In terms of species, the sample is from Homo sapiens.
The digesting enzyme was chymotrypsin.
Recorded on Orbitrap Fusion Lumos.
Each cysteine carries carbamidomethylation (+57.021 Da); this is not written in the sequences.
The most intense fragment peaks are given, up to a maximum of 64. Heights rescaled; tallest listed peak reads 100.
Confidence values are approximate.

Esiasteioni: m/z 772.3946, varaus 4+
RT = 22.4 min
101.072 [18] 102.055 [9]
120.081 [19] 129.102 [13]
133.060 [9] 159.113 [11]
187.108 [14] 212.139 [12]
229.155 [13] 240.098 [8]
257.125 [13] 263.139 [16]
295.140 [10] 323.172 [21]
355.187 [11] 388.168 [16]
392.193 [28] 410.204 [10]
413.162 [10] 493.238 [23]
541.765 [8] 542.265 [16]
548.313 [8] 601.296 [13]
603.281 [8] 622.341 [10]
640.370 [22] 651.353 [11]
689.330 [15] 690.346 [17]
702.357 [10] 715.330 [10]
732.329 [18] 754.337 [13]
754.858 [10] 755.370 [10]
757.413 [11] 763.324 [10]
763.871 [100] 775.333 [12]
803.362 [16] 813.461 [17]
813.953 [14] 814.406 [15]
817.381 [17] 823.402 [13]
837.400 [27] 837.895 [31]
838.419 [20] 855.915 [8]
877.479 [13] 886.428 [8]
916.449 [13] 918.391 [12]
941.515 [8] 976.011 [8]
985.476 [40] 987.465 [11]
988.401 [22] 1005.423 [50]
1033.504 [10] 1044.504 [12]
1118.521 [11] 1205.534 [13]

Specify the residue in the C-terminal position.
N (asparagine).

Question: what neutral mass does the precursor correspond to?
3085.549 Da, the result of (m/z minus 1.00728) times 4.

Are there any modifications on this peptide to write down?
No modification to report.

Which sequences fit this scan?
RSEIDNVKKQISNLQQSISDAEQRGEN (0.99)

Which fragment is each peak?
{"133.060": "y1", "603.281": "y5", "732.329": "y6", "803.362": "y7", "918.391": "y8", "1005.423": "y9", "1118.521": "y10", "1205.534": "y11", "601.296": "b5", "715.330": "b6", "814.406": "b7", "813.461": "b14^2", "877.479": "b15^2", "941.515": "b16^2", "988.401": "y9-NH3", "976.011": "b17-H2O^2", "101.072": "imm. Q", "102.055": "imm. E"}

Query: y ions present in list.
y1, y5, y6, y7, y8, y9, y10 and y11.

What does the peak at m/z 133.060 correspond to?
The ion at m/z 133.060 is y1, corresponding to the last residue (N), charge 1+.

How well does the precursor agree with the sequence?
Computed m/z 772.3920, giving +3.4 ppm error.